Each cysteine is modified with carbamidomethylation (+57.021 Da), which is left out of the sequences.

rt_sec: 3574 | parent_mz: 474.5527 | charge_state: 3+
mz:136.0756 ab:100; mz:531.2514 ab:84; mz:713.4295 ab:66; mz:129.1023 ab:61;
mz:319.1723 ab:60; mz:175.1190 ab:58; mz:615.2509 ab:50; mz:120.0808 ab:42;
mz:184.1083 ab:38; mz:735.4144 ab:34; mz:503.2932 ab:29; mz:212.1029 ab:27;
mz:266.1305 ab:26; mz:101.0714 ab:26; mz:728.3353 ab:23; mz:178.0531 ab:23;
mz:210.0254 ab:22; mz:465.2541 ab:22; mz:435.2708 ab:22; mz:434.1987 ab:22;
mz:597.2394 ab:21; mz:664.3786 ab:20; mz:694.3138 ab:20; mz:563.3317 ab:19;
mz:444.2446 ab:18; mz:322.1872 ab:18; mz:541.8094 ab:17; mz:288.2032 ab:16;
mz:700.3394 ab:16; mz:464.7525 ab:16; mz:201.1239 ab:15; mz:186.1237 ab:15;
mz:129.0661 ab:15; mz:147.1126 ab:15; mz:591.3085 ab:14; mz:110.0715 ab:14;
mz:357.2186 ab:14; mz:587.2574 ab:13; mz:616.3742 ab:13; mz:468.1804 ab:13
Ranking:
* HGDGTFIYPDGSR [99%]
PTMs: none; Chemical formula: C62H88N18O21; Theoretical neutral mass: 1420.6371 Da; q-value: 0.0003; Protein match: Radial spoke head 1 homolog (DPMN_074130, A0A9D3YIL7); Residues: 77-89; Stretches of unproven order: H1-T5, G11-S12
Peaks accounted for: 136.0756 [imm(Y)] | 531.2514 [y5] | 319.1723 [y3] | 175.1190 [y1] | 615.2509 [b6] | 120.0808 [imm(F)] | 266.1305 [y5^2+] | 728.3353 [b7] | 434.1987 [y4] | 597.2394 [b6-H2O] | 694.3138 [y6] | 700.3394 [a7] | 110.0715 [imm(H)] | 587.2574 [a6] | 468.1804 [b5]

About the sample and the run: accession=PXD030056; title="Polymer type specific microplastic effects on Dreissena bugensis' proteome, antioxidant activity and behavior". The sample was sourced from Dreissena rostriformis bugensis. The sample: material: digestive gland. Cleaved with trypsin. Spectra from Q Exactive HF-X.